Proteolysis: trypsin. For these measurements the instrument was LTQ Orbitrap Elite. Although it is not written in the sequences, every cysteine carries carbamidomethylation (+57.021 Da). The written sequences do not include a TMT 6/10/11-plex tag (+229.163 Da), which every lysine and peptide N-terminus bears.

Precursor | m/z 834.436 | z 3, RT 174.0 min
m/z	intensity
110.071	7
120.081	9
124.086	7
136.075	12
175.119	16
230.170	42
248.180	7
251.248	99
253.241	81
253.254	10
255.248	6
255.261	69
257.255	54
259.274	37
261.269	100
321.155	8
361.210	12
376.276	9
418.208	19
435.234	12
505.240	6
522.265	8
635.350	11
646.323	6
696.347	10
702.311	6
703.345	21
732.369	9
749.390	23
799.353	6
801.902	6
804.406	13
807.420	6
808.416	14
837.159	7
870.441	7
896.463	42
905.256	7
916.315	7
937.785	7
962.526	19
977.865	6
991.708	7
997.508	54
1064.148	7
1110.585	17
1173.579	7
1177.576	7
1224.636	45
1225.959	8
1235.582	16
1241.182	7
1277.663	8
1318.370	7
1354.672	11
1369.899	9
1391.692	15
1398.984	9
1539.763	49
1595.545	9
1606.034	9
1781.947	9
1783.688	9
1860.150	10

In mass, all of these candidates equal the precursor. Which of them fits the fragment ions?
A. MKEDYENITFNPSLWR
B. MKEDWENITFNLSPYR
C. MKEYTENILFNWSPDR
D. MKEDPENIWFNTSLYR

It's B: MKEDWENITFNLSPYR.

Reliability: firm
Peak assignments: 175.119: y1 +R | 435.234: y3 +PY | 522.265: y4 +S | 635.350: y5 +L | 749.390: y6 +N | 896.463: y7 +F | 997.508: y8 +T | 1110.585: y9 +I | 1224.636: y10 +N | 1539.763: y12 +WE | 361.210: b1 +M | 962.526: b4 +KED | 1277.663: b6 +WE | 1391.692: b7 +N | 696.347: b7 2+ | 321.155: y2-NH3 | 418.208: y3-NH3 | 505.240: y4-NH3 | 732.369: y6-NH3 | 120.081: imm F | 136.075: imm Y | 230.170: cleaved tag